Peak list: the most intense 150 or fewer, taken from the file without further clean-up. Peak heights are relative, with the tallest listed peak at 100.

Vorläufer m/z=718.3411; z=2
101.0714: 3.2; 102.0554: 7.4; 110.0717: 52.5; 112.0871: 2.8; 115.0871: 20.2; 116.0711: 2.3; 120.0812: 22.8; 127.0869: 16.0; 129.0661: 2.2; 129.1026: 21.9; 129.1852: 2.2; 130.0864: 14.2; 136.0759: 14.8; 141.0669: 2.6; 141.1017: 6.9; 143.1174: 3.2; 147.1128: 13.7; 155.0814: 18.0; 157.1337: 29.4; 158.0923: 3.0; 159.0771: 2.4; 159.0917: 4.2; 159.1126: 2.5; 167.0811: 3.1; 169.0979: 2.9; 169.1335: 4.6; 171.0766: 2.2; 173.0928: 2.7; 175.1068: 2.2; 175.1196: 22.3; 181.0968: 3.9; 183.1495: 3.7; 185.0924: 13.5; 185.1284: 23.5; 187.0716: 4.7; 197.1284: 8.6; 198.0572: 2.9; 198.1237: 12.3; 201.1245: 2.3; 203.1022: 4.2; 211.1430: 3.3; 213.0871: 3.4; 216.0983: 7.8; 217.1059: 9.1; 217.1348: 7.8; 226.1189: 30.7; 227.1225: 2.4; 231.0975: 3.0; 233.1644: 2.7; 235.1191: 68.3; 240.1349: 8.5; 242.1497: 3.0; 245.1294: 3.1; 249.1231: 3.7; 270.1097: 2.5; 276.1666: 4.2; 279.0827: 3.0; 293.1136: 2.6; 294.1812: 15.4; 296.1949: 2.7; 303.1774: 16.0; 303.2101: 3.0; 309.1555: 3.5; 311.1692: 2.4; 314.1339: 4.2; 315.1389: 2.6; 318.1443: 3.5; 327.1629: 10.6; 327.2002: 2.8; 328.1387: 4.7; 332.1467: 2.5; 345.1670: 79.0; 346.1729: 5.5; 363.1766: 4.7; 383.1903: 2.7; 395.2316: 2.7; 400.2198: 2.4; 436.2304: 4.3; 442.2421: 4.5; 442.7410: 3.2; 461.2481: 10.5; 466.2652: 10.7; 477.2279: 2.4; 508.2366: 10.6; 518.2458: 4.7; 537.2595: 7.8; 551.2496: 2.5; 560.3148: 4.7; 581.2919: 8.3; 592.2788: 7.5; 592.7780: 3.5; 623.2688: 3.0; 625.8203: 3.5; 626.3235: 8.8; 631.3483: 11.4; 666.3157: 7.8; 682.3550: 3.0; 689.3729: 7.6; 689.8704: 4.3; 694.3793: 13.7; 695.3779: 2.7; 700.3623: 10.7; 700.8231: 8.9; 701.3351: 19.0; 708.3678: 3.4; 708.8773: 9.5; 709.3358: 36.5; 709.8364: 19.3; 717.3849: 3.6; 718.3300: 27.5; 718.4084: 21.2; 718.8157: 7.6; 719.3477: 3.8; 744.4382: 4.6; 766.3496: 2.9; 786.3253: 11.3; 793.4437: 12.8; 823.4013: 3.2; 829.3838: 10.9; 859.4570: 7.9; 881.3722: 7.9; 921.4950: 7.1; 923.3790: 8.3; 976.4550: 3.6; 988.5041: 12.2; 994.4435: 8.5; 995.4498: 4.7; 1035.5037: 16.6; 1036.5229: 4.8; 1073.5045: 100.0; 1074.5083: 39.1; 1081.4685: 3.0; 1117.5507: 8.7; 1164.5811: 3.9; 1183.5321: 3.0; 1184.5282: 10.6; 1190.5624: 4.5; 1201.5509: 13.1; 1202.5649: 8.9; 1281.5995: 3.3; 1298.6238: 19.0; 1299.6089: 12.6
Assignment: HPQPFYTENFR
Confidence in the match: confident
Also possible: -
Modifications: none
Molecular formula: C67H90N18O18
Precursor mass error: -0.3 ppm
Intensity explained: 46%
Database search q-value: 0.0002
From protein: Alginate export domain-containing protein (MXAN_5375, Q1D1E8)
Location: 310-320
Taxon: Myxococcus xanthus
Ion assignments: 175.12 y1+, 436.23 y3+, 666.32 y5+, 829.38 y6+, 976.46 y7+, 1073.50 y8+, 537.26 y8++, 1201.55 y9+, 1298.62 y10+, 235.12 b2+, 363.18 b3+, 158.09 y1-NH3+, 1183.53 y9-H2O+, 1184.53 y9-NH3+, 592.28 y9-H2O++, 1281.60 y10-NH3+, 217.11 b2-H2O+, 345.17 b3-H2O+, 709.34 parent-H2O++, 198.12 PQ-CO internal, 203.10 TE-CO internal, 213.09 TE-H2O internal, 217.13 PF-CO internal, 226.12 PQ internal, 231.10 TE internal, 245.13 PF internal, 101.07 imm. Q, 102.06 imm. E, 110.07 imm. H, 112.09 imm. R-NH3, 120.08 imm. F, 136.08 imm. Y, 227.12 PQ internal isotope, 346.17 b3-H2O+ isotope, 592.78 y9-H2O++ isotope, 709.84 parent-H2O++ isotope, 1074.51 y8+ isotope

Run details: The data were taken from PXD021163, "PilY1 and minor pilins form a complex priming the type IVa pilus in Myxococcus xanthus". Taxonomy: Myxococcus xanthus DK 1622. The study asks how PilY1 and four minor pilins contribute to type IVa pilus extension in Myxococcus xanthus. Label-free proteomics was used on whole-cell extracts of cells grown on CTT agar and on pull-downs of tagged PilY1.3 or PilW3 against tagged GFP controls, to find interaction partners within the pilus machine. The sample: strain: DK1622 derivative. Proteins were digested with trypsin. MS used: Q Exactive.